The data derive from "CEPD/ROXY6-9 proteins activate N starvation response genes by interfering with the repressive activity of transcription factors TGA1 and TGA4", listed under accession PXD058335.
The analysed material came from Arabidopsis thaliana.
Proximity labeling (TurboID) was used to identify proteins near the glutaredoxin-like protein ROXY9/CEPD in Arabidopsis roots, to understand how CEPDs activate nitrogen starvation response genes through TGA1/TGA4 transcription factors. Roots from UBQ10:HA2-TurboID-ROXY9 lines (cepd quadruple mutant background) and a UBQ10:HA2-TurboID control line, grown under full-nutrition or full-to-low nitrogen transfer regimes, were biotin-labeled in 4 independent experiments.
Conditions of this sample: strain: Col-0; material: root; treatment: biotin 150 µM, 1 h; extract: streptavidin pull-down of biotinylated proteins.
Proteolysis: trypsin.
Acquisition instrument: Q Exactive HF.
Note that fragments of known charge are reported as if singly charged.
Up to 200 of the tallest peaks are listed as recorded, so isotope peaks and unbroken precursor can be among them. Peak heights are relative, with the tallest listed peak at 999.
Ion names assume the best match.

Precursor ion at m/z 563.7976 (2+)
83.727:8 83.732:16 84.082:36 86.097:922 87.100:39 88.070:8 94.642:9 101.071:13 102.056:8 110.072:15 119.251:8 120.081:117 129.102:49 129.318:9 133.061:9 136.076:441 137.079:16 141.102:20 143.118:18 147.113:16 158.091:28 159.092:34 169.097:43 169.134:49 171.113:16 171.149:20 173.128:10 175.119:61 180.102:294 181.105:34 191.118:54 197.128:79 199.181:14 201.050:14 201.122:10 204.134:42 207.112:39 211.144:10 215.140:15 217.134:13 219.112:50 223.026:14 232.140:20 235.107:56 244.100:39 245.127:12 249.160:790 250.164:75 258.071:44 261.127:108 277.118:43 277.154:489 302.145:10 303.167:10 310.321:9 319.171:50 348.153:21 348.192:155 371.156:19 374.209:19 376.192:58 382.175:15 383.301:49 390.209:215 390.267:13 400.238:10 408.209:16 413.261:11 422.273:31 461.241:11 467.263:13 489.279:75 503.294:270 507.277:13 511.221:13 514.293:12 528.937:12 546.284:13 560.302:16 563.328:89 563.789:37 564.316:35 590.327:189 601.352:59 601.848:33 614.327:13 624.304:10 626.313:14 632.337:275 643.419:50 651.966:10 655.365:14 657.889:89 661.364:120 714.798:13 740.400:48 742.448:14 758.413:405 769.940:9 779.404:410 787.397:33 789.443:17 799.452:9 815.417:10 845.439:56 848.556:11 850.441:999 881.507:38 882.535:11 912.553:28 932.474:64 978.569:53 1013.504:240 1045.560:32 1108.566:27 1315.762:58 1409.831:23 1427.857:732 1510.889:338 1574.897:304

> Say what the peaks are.
175.119 y(1) +R, 232.140 y(2) +G, 319.171 y(3) +S, 390.209 y(4) +A, 503.294 y(5) +I, 632.337 y(6) +E, 779.404 y(7) +F, 850.441 y(8) +A, 1013.504 y(9) +Y, 277.154 b(2) +IY, 348.192 b(3) +A, 624.304 b(5) +FE, 158.091 y(1)-NH3, 302.145 y(3)-NH3, 614.327 y(6)-H2O, 249.160 a(2), 191.118 int(AF-CO), 207.112 int(YA-CO), 219.112 int(AF), 235.107 int(YA), 277.118 int(FE), 348.153 int(AFE), 382.175 int(YAF), 461.241 int(AFEI), 511.221 int(YAFE), 86.097 L/I immonium, 102.056 E immonium, 120.081 F immonium, 136.076 Y immonium, 87.100 L/I immonium 13C, 137.079 Y immonium 13C, 250.164 a(2) 13C

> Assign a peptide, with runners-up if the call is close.
IYAFEIASGR
Estimated probability: 99%

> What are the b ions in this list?
b2, b3 and b5.

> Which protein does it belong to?
AP-4 complex subunit epsilon (At1g31730, Q8L7A9), residues 550 to 559 (shared; other genes: 2).

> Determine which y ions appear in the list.
y1, y2, y3, y4, y5, y6, y7, y8 and y9.

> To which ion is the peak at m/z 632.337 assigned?
At m/z 632.337 the ion is y(6), which denotes the last 6 residues (EIASGR), charge 1+.